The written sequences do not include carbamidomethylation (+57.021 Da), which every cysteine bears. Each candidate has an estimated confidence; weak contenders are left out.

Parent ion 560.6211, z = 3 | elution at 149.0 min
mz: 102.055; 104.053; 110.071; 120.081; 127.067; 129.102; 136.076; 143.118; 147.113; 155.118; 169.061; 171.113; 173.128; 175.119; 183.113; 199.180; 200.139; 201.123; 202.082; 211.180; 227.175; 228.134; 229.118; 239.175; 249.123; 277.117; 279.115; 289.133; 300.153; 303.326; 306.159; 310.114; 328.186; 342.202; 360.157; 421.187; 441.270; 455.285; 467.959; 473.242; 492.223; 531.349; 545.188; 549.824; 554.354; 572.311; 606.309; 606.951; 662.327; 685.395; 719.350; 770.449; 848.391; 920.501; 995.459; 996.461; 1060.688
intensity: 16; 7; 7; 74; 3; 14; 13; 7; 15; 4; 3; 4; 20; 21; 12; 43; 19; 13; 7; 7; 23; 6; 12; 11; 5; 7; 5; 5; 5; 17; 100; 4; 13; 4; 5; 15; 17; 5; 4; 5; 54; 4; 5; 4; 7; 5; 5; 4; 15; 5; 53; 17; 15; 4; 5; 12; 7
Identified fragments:
175.119	y1
306.159	y2
421.187	y3
492.223	y4
662.327	y6
719.350	y7
848.391	y8
995.459	y9
227.175	b2
441.270	b4
554.354	b5
685.395	b6
289.133	y2-NH3
199.180	a2
143.118	int. GI-CO
171.113	int. GI
201.123	int. DL-CO
228.134	int. GGI
229.118	int. DL
249.123	int. FE-CO
277.117	int. FE
279.115	int. MF
300.153	int. IAD
328.186	int. IVD
360.157	int. DLM
102.055	imm E
104.053	imm M
120.081	imm F
Putative peptide: LIVDLMFEGGIADMR
Reliability: 0.99
Mods: none; Measured neutral mass: 1678.841 Da; Order not shown by the fragments: V3-D4, G10-I11

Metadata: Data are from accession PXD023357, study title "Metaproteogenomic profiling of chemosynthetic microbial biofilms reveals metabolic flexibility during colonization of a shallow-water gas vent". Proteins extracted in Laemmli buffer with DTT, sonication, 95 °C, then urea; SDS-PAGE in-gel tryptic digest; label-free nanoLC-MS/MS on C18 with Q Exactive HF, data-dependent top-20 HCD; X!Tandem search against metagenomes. Sample conditions: organism: microbial mat metagenome (Epsilon- and Gammaproteobacteria); material: filamentous microbial biofilm; setting: shallow-water marine gas vent, about 3 m depth; extract: total protein, Laemmli buffer and urea, in-gel trypsin digest; method: label-free nanoLC-MS/MS, C18, Q Exactive HF, data-dependent acquisition. Proteins were subjected to digestion with trypsin.